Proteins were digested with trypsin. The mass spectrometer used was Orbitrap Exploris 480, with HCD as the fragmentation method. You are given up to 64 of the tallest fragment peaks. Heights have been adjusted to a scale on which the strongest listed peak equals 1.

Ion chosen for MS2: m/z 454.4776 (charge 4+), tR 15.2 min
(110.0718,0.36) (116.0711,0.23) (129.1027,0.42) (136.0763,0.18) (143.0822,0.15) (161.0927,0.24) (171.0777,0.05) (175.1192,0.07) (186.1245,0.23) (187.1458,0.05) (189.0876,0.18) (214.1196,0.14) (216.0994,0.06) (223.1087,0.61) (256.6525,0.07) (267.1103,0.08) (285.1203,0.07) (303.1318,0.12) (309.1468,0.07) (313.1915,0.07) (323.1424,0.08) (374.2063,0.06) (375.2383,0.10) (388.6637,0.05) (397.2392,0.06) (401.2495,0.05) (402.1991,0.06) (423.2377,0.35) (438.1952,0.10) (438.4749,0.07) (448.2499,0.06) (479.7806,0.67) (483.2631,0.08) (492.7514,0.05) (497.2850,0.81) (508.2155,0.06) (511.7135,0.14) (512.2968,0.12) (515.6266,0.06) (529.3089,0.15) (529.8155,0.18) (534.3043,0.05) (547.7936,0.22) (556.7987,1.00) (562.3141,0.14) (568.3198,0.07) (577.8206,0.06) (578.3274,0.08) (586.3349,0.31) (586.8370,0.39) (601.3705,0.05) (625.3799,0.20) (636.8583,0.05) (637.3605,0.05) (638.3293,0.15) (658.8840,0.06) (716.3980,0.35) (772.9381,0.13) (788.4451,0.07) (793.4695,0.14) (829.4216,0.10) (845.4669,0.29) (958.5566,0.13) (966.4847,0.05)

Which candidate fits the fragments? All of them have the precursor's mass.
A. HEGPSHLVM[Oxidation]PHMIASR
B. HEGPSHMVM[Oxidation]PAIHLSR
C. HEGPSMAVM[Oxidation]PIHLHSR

Chosen: B (HEGPSHMVM[Oxidation]PAIHLSR). The counts of b and y ions that match are 4 for A, 14 for B and 5 for C.

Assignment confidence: highly likely, 95%
Annotated peaks:
175.1192  y1
375.2383  y3
512.2968  y4
256.6525  y4^2+
625.3799  y5
313.1915  y5^2+
793.4695  y7
397.2392  y7^2+
267.1103  b2
508.2155  b5
323.1424  b6^2+
388.6637  b7^2+
438.1952  b8^2+
511.7135  b9^2+
438.4749  p-CH4SO^4+
110.0718  immonium H
Likely co-fragmented peptide: STNVLGYKPQPR, 3+, precursor 453.92. Ions: b2 189.0876, b3 303.1318, b4 402.1991, y4 497.2850, y6 788.4451, y7 845.4669, y8 958.5566